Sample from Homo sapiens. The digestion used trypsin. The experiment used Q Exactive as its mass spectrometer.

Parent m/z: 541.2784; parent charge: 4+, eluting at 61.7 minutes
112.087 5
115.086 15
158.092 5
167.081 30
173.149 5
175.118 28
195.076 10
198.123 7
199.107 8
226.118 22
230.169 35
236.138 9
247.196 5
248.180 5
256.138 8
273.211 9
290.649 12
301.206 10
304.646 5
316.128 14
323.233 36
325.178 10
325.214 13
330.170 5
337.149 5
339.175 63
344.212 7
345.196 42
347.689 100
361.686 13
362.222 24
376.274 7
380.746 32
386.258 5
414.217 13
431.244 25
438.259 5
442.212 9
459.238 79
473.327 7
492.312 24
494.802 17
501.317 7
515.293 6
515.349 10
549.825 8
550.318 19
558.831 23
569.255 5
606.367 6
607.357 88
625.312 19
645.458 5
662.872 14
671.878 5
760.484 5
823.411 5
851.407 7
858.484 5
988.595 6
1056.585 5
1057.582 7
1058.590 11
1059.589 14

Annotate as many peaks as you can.
175.118: y1 +R, 645.458: y3 +IK(tmt), 323.233: y3++, 760.484: y4 +D, 380.746: y4++, 438.259: y5++ +D, 988.595: y6 +L, 494.802: y6++, 558.831: y7++ +Q, 607.357: y8++ +P, 671.878: y9++ +E, 345.196: b1 +(tmt)-D, 459.238: b2 +N, 158.092: y1-NH3, 515.349: y2-NH3, 858.484: y5-NH3, 549.825: y7-H2O++, 550.318: y7-NH3++, 662.872: y9-H2O++, 442.212: b2-NH3, 625.312: b4-H3PO4, 851.407: b6-H3PO4, 431.244: a2, 198.123: int(PQ-CO), 226.118: int(PQ), 569.255: int(PQLDD), 112.087: imm R-NH3, 230.169: cleaved tag

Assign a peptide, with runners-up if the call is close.
(tmt)-DNPS(ph)PEPQLDDIK(tmt)R
Match probability: 0.99

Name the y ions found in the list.
y1, y3, y4, y5, y6, y7, y8 and y9.

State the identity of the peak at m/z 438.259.
You are looking at y5++ at m/z 438.259, which corresponds to the last 5 residues (DDIKR), charge 2+.

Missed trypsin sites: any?
The count is 1, after K13.